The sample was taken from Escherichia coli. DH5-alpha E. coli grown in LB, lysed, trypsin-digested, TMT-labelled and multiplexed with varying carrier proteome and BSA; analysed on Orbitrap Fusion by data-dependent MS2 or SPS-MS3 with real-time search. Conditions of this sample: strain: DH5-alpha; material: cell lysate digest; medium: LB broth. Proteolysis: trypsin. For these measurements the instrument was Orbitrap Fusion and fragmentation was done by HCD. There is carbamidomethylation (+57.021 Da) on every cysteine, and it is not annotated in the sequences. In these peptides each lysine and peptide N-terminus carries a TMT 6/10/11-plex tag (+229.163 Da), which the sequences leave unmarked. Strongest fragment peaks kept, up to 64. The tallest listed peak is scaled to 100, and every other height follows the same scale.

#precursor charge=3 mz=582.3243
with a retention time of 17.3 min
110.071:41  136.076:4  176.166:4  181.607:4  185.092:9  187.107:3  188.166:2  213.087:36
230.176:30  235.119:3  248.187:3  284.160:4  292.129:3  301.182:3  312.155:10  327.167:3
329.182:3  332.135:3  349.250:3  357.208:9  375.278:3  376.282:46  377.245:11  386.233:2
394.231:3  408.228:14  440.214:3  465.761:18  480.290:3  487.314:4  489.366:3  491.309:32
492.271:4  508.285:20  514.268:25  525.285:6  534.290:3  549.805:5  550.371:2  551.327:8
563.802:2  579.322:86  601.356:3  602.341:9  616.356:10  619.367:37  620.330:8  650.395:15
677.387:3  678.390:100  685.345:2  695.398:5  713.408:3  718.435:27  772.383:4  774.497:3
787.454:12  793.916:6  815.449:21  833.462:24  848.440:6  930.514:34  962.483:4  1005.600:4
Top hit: FMAVHPDVQDK
Confidence in the match: near certain, 99%
Share of listed intensity explained: 81% | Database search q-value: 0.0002
Peak assignments: imm(H) (110.071), int(PD-28) (185.092), int(PD) (213.087), int(HP) (235.119), y3-18^2 (301.182), int(PDV) (312.155), a1 (349.250), y1 (376.282), b1 (377.245), b5^2 (408.228), int(PDVQ) (440.214), y6^2 (465.761), a2 (480.290), y2 (491.309), b2 (508.285), b7^2 (514.268), y7-18^2 (525.285), y7^2 (534.290), a3 (551.327), b8^2 (563.802), b3 (579.322), y3-18 (601.356), y3-17 (602.341), y3 (619.367), a4 (650.395), b4 (678.390), b10^2 (685.345), y4 (718.435), a5 (787.454), b5 (815.449), y5 (833.462), y6 (930.514)